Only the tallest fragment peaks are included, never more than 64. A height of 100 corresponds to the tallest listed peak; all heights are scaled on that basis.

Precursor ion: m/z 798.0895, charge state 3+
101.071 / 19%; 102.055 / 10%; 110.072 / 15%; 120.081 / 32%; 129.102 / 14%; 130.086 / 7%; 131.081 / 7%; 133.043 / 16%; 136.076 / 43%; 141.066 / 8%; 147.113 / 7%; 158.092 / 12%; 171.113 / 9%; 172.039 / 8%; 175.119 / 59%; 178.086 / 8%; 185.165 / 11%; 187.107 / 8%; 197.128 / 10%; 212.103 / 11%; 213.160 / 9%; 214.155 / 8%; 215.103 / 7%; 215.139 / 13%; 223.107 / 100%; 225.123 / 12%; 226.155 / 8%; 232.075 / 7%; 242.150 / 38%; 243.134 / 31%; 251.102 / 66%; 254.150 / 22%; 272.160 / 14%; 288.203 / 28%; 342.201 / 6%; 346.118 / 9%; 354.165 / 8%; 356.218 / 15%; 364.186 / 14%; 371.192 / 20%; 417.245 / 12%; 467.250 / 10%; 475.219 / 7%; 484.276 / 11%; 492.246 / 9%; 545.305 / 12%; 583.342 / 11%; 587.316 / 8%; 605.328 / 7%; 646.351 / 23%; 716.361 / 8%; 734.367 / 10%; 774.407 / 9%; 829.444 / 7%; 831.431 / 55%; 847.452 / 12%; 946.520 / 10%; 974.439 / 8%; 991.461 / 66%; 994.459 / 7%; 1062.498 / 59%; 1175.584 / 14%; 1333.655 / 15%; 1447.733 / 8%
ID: SYIQLELVLGTLAC[+57.0215]GQTQEIR
Probability correct: 0.99
Could also be: none
Theoretical neutral mass: 2391.2468 Da; Precursor mass error: -0.1 ppm; Intensity explained: 84%; Backbone bonds with an ion: 18 of 20; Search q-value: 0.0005; Observed mass: 2391.247 Da
What each peak is: 101.07 imm(Q) | 102.06 imm(E) | 133.04 imm(C(cam)) | 136.08 imm(Y) | 158.09 y1-NH3 | 171.11 internal-LG | 175.12 y1 | 185.17 internal-LV-CO | 197.13 internal-TL-H2O | 213.16 internal-LV | 214.16 internal-IQ-CO | 215.14 internal-TL | 223.11 a2 | 225.12 internal-LE-H2O | 232.08 internal-AC[+57.0215] | 242.15 internal-IQ | 243.13 internal-LE | 251.10 b2 | 254.15 internal-LGT-H2O | 272.16 internal-LGT | 288.20 y2 | 342.20 internal-ELV | 346.12 internal-C[+57.0215]GQ | 356.22 internal-LEL | 364.19 b3 | 371.19 internal-QLE | 417.25 y3 | 475.22 b4-NH3 | 484.28 internal-IQLE | 492.25 b4 | 545.31 y4 | 587.32 b5-H2O | 605.33 b5 | 646.35 y5 | 716.36 b6-H2O | 734.37 b6 | 774.41 y6 | 829.44 b7-H2O | 831.43 y7 | 847.45 b7 | 946.52 b8 | 974.44 y8-NH3 | 991.46 y8 | 1062.50 y9 | 1175.58 y10 | 1333.66 y12

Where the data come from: Taxonomy: Rattus norvegicus. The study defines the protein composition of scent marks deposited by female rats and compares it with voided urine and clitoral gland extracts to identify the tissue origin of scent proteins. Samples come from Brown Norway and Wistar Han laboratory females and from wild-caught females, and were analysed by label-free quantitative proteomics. Sample conditions: method: nanoLC-MS/MS, data-dependent acquisition, label-free. The sample was digested using trypsin.